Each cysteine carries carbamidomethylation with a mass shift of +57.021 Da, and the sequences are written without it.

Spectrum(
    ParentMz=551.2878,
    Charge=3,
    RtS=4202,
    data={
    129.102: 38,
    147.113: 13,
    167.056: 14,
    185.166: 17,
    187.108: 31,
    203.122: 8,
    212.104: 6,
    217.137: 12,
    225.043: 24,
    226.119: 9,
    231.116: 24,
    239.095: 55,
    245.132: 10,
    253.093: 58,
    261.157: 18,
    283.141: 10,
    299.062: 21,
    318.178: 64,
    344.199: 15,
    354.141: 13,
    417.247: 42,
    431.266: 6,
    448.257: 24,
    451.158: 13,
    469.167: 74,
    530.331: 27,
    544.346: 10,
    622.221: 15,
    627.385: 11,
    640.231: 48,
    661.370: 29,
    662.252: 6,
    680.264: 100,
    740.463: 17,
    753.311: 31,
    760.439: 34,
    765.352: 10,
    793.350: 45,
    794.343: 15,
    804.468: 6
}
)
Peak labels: y1 147.113 | y2 261.157 | y3 318.178 | y4 417.247 | y5 530.331 | y6 661.370 | y7 760.439 | b2 253.093 | b3 354.141 | b4 469.167 | b6 680.264 | b7 793.350 | y1-18 129.102 | b4-18 451.158 | b6-18 662.252 | a7 765.352 | VM-28 internal 203.122 | PN internal 212.104 | ML-28 internal 217.137 | VM internal 231.116 | ML internal 245.132 | VML internal 344.199
Best match: DHTDPNIVVMLVGNK - high
Molecular formula: C71H118N20O23S
Error: +1.0 ppm
Intensity explained: 64%
Bonds covered: 12 of 14
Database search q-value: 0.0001
Source protein: Ras-related protein RABA1d (RABA1D, Q9SN35)
Position in protein: 113-127
Measured neutral mass: 1650.842 Da
Order taken from the database: D1-H2, P5-N6

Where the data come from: The specimen is from Arabidopsis thaliana. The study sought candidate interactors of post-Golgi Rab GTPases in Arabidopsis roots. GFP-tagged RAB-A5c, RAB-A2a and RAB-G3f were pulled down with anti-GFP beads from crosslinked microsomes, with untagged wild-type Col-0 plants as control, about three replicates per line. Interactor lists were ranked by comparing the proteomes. Recorded for this sample: strain: Col-0; material: roots; treatment: naphthyl acetic acid; dose: 5 µM; time: 3 days after treatment (17 days growth); medium: 0.3x Murashige and Skoog, 1% sucrose, liquid; extract: anti-GFP co-immunoprecipitation of crosslinked microsomes. Digest: trypsin. The instrument used was Q Exactive.